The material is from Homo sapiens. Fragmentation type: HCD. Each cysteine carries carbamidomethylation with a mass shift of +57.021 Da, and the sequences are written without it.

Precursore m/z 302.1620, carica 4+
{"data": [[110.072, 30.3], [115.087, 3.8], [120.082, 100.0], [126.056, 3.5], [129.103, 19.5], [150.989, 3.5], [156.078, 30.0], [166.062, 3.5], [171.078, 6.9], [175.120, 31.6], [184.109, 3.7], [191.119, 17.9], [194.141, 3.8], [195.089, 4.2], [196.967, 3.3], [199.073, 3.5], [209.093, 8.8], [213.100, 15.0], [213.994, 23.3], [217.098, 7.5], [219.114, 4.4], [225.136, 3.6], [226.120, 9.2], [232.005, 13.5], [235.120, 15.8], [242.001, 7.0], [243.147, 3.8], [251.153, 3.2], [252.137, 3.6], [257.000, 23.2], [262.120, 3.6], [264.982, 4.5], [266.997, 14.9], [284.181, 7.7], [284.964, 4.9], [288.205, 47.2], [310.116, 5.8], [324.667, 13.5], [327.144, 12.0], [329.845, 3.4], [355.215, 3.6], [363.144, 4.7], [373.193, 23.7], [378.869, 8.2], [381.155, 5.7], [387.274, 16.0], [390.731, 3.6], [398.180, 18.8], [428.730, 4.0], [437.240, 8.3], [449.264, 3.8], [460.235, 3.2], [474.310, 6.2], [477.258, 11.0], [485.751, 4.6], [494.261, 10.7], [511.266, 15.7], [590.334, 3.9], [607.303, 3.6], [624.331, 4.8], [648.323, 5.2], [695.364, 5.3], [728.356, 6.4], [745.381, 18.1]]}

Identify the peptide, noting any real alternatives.
AFNKPHLANGH [99%]

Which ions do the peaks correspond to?
Imm-H at 110.072, Imm-F at 120.082, y1 at 156.078, a2 at 191.119, y2-H2O at 195.089, y2 at 213.100, b2 at 219.114, internal-PH at 235.120, internal-NK at 243.147, internal-HL at 251.153, internal-FN at 262.120, y3-NH3 at 310.116, y6++ at 324.667, y3 at 327.144, y9+++ at 329.845, y7++ at 373.193, y10+++ at 378.869, y4-NH3 at 381.155, y4 at 398.180, y8-NH3++ at 428.730, y8++ at 437.240, internal-NKPH at 477.258, y9-NH3++ at 485.751, y9++ at 494.261, y5 at 511.266, y6 at 648.323, b6 at 695.364, y7-NH3 at 728.356, y7 at 745.381

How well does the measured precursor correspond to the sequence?
That is an error of +7.2 ppm, since the calculated m/z is 302.1598.

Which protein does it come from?
Mitotic interactor and substrate of PLK1 (MISP, Q8IVT2), residues 233 to 243.

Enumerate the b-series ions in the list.
b2 and b6.